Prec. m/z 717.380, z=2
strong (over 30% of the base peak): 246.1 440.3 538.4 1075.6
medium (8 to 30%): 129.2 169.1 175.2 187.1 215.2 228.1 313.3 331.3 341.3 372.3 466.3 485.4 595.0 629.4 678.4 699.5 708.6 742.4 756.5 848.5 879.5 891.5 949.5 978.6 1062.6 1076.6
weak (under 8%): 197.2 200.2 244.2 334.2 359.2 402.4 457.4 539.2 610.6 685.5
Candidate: SGTIPVHLYYQR
Confidence: high
Elemental formula: C66H100N18O18; Monoisotopic mass: 1432.7463 Da; Share of listed intensity explained: 63%; Cleavages seen: 8 of 11; Residues the ladder does not order: S1-T3, Y10-Q11
Ions assigned: 175.2: y1 | 466.3: y3 | 629.4: y4 | 742.4: y5 | 879.5: y6 | 440.3: y6^2+ | 978.6: y7 | 1075.6: y8 | 538.4: y8^2+ | 595.0: y9^2+ | 246.1: b3 | 359.2: b4 | 228.1: b3-H2O | 341.3: b4-H2O | 331.3: a4 | 708.6: p-H2O^2+ | 1076.6: y8 M+1

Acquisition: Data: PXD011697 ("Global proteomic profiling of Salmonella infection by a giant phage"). organism=Salmonella phage SPN3US. Conditions of this sample: material: cells; medium: M9CA medium with glucose. Peptides were generated by digestion with trypsin. For these measurements the instrument was Orbitrap Fusion Lumos. Low-resolution MS/MS; allow 0.5 m/z on fragment masses.